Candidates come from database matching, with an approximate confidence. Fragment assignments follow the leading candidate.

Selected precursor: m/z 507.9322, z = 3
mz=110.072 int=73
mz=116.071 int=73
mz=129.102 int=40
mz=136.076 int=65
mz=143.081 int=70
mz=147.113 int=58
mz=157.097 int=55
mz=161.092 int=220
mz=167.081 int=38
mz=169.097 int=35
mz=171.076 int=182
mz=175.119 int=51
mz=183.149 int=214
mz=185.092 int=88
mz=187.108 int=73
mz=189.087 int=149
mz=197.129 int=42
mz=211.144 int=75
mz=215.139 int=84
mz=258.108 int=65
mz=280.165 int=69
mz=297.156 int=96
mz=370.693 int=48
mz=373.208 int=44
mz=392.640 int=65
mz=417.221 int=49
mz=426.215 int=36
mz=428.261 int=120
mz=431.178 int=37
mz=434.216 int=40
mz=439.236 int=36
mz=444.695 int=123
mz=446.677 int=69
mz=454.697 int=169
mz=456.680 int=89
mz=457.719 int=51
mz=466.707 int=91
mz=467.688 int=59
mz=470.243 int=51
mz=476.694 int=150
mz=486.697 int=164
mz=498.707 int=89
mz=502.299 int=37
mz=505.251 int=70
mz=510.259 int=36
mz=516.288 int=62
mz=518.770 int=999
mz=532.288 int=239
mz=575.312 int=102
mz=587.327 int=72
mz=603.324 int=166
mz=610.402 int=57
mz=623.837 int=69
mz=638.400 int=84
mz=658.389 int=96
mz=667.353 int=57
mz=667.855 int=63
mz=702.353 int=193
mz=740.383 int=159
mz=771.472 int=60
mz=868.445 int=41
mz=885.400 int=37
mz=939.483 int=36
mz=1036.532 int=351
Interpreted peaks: 532.288 is y4, 603.324 is y5 +A, 740.383 is y6 +H, 370.693 is y6(2+), 868.445 is y7 +Q, 939.483 is y8 +A, 470.243 is y8(2+), 1036.532 is y9 +P, 518.770 is y9(2+), 575.312 is y10(2+) +I, 623.837 is y11(2+) +P, 667.353 is y12(2+) +S, 189.087 is b2 +TS, 417.221 is y3-18, 426.215 is y7-17(2+), 510.259 is y9-17(2+), 702.353 is y13-17(2+), 171.076 is b2-18, 258.108 is b3-18, 161.092 is a2, 157.097 is internal SP-28, 167.081 is internal SP-18, 169.097 is internal PA, 183.149 is internal PI-28, 185.092 is internal SP, 211.144 is internal PI, 297.156 is internal PAQ, 434.216 is internal PAQH, 505.251 is internal PAQHA, 110.072 is H immonium, 136.076 is Y immonium, 667.855 is y12(2+) isotope
Candidates, best first:
#1 TSSPIPAQHAPRPY (confidence 99%)
Elemental formula: C68H104N20O20 | Theoretical neutral mass: 1520.7736 Da | Precursor mass error: +0.8 ppm | Share of listed intensity explained: 63% | Bond coverage: 9 of 13 | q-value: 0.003 | Protein match: E3 ubiquitin-protein ligase RNF31 (RNF31, Q96EP0) | Location: 435-448 | Order not fixed by the main ion series: T1-S2, P11-Y14

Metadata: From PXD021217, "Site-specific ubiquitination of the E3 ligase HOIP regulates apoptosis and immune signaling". Source species: Homo sapiens. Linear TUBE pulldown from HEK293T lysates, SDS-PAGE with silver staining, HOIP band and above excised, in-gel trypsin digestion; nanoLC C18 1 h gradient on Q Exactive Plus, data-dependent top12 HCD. Sample details: strain: HEK293T; material: cells; extract: GST-linear TUBE pulldown, in-gel tryptic digest. The digest was prepared with trypsin. For these spectra the fragmentation method was HCD.